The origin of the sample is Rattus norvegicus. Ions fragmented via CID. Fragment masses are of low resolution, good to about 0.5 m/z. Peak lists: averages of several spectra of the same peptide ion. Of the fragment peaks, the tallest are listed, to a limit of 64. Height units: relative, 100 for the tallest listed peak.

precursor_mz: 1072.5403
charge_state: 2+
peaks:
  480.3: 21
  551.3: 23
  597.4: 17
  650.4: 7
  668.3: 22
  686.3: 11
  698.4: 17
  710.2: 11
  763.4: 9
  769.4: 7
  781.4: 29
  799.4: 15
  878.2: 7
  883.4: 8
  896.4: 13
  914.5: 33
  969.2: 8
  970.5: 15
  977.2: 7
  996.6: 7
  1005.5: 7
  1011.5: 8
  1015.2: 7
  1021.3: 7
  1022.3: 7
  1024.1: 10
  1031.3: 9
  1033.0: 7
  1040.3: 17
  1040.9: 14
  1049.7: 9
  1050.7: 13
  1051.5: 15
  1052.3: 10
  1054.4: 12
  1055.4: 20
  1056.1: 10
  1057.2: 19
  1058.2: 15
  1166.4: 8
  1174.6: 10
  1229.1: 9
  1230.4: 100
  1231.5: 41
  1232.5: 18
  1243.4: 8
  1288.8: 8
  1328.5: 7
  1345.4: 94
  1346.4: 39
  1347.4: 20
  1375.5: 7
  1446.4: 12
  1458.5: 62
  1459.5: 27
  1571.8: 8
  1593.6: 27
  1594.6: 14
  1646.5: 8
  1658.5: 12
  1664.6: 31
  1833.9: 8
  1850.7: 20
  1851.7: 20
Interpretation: TSLLASILDPYSNAFAWM[+15.9949]K
Conf.: very strong
Alternative assignments: none
Chemical formula: C99H150N22O29S; Explained intensity: 69%; Residues the ladder does not order: S2-A5, M18-K19
Assigned peaks:
mz,ion
480.3,y3
551.3,y4
668.3,b7-H2O
686.3,b7
698.4,y5
769.4,y6
781.4,b8-H2O
799.4,b8
883.4,y7
896.4,b9-H2O
914.5,b9
970.5,y8
1011.5,b10
1022.3,y18++
1174.6,b11
1230.4,y10
1231.5,y10 M+1
1243.4,b12-H2O
1328.5,y11-NH3
1345.4,y11
1346.4,y11 M+1
1375.5,b13
1446.4,b14
1458.5,y12
1459.5,y12 M+1
1571.8,y13
1593.6,b15
1594.6,b15 M+1
1658.5,y14
1664.6,b16
1833.9,b17-NH3
1850.7,b17
1851.7,b17 M+1